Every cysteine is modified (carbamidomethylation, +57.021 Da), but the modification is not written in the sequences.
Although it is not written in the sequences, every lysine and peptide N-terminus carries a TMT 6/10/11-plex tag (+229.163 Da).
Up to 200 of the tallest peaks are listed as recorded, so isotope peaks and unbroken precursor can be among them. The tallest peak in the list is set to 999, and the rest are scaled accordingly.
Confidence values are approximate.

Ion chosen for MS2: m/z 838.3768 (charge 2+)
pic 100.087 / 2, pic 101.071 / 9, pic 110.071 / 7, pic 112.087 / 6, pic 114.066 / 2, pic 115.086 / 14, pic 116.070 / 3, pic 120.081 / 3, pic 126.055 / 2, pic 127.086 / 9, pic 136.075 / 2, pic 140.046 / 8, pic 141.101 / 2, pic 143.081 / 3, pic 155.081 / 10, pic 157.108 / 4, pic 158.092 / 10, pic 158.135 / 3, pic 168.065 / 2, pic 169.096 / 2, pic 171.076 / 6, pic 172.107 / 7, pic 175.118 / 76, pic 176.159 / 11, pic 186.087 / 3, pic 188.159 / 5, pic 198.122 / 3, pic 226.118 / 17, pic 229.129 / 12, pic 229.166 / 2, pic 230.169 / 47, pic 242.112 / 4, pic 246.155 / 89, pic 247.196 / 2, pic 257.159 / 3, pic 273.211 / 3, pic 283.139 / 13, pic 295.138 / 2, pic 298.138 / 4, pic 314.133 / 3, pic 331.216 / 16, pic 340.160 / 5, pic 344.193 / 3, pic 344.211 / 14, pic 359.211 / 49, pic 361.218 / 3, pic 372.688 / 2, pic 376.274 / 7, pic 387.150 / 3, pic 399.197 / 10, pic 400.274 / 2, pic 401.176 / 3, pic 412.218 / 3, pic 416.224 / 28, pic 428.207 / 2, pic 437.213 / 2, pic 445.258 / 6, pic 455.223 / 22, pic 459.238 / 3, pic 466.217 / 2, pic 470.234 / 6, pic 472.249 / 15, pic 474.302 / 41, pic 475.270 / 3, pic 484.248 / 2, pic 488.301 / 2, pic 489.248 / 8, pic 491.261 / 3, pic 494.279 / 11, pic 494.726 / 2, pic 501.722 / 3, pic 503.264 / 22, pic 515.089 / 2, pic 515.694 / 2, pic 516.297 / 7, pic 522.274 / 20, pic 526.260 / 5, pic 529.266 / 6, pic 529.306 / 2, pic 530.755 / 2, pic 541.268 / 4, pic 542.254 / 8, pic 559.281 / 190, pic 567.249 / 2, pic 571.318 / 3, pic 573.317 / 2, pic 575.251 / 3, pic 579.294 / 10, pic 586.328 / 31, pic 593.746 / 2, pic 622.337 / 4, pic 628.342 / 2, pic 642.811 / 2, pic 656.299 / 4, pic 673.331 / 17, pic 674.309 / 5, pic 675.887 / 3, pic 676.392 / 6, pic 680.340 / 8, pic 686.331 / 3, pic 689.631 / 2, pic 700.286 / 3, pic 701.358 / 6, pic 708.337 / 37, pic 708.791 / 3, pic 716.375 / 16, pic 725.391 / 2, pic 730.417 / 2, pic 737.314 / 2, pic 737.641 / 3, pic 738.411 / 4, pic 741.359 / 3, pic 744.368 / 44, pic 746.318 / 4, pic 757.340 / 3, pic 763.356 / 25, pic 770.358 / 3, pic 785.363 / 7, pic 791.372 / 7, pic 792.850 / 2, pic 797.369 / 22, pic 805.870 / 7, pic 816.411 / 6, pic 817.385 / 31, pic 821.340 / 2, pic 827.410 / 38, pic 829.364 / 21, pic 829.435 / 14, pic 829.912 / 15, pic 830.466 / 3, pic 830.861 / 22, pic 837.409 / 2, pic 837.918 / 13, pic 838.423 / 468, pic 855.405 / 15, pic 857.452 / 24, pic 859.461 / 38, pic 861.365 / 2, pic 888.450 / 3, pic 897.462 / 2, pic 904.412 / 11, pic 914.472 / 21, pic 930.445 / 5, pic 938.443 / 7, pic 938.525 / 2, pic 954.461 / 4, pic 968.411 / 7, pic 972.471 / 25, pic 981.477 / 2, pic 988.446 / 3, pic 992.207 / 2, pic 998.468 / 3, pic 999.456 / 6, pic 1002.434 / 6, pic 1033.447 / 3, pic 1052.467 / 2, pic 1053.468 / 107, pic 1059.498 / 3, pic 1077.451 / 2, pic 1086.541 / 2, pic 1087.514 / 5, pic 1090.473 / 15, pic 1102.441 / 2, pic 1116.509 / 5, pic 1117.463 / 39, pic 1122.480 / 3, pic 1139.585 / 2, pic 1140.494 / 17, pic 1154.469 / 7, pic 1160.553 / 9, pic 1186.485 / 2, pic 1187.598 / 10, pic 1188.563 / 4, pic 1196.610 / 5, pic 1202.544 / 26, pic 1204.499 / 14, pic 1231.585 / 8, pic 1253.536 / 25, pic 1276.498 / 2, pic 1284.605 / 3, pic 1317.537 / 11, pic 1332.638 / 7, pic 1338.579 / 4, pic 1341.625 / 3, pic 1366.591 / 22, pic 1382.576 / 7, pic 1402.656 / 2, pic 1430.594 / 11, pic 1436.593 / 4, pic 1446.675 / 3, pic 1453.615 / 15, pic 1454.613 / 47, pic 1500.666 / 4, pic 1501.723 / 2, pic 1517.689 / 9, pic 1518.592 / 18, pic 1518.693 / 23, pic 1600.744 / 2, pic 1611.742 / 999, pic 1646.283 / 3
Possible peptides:
1) EYGEFM[+15.9949]DSPEAR | confident, 99%
Elemental formula: C69[13C]4H107N16[15N]O26S
Calculated mass: 1674.7398 Da
Mass error: -0.5 ppm
Backbone bonds with an ion: 10 of 11
Protein: peptidyl-tRNA hydrolase (NEMVEDRAFT_v1g192648, A7SR90)
Taxon: Nematostella vectensis
Order not shown by the fragments: P9-E10
Annotation:
ion	m/z
y5	559.281
b7-CH4SO	1053.468
y2	246.155
y1	175.118
b1	359.211
tag ion	230.169
b7	1117.463
a5	827.410
b4	708.337
y11-CH4SO	1253.536
b10-CH4SO	1366.591
y4-NH3	455.223
prec-H2O(2+)	829.364
b2	522.274
b8-CH4SO	1140.494
a1	331.216
y4	472.249
y10-CH4SO	1090.473
b5	855.405
b8	1204.499
y2-NH3	229.129
a2	494.279
y11	1317.537
b10	1430.594
y8-CH4SO	904.412
b3	579.294
y1-NH3	158.092
y5-NH3	542.254
a4	680.340
b6-CH4SO	938.443
y8	968.411
y10	1154.469
b6	1002.434
R-NH3 immonium	112.087
y6	674.309
internal PEA	298.138
y6-H2O	656.299
y5-H2O	541.268
y1-H2O	157.108
y7-CH4SO	757.340
F immonium	120.081
internal SPE	314.133
y9-CH4SO	1033.447
y7	821.340
Y immonium	136.075
b8-H2O	1186.485

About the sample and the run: In terms of species, the sample is from Nematostella vectensis. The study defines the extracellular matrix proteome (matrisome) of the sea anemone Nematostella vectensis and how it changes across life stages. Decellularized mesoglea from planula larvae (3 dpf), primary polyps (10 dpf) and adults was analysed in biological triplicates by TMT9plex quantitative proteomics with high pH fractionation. Sample details: material: decellularized mesoglea (extracellular matrix). The proteins were cleaved with trypsin. Acquisition instrument: Q Exactive.